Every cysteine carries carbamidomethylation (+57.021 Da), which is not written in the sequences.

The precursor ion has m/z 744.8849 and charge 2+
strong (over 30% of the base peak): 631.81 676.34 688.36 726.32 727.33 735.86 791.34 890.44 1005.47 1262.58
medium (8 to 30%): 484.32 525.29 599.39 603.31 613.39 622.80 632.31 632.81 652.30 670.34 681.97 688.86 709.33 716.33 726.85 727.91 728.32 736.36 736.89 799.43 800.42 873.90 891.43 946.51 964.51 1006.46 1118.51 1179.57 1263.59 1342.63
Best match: LLGSIDVDHTQYK 99%
Molecular formula: C66H105N17O22; Precursor mass error: -4.5 ppm; Bonds covered: 10 of 12; Neutral mass: 1487.755 Da; Residues the ladder does not order: H9-Q11
Assigned peaks: {"676.34": "y5", "791.34": "y6", "890.44": "y7", "1005.47": "y8", "1118.51": "y9", "603.31": "y10^2", "1262.58": "y11", "631.81": "y11^2", "688.36": "y12^2", "484.32": "b5", "599.39": "b6", "1179.57": "b11", "1342.63": "b12", "622.80": "y11-H2O^2", "735.86": "p-H2O^2", "891.43": "y7+i", "1006.46": "y8+i", "1263.59": "y11+i"}

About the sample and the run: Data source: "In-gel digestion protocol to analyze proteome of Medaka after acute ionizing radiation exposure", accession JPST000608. Proteins were proteolysed with trypsin. MS2 resolution: low (0.5 m/z tolerance).